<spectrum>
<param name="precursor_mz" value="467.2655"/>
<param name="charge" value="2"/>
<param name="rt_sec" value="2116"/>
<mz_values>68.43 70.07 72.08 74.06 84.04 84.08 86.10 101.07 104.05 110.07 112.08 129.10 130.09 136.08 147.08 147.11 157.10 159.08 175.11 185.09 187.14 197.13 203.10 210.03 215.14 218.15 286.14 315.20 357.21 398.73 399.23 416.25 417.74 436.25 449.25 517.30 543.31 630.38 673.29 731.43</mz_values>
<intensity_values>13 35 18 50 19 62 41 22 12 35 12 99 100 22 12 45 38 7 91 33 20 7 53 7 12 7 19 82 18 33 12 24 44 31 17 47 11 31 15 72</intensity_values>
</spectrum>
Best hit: TTTLTTPAK - 0.99
PTMs: none | Error: -1.5 ppm | Intensity explained: 72% | Bonds covered: 7 of 8
Assignments:
imm(P)	70.07
a1	74.06
imm(K-NH3)	84.08
imm(L/I)	86.10
y1-H2O	129.10
y1-NH3	130.09
y1	147.11
a2	175.11
b2-H2O	185.09
int(TL-CO)	187.14
int(TL-H2O)	197.13
b2	203.10
int(TL)	215.14
y2	218.15
b3-H2O	286.14
y3	315.20
y7-H2O++	357.21
b4-H2O	399.23
y4	416.25
y5	517.30
y6	630.38
y7	731.43

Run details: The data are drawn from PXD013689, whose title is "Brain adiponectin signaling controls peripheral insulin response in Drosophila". Organism of origin: Drosophila melanogaster. Conditions of this sample: material: whole larvae lysate; extract: anti-Myc immunoprecipitation. Peptides were generated by digestion with trypsin. Measured on Q Exactive.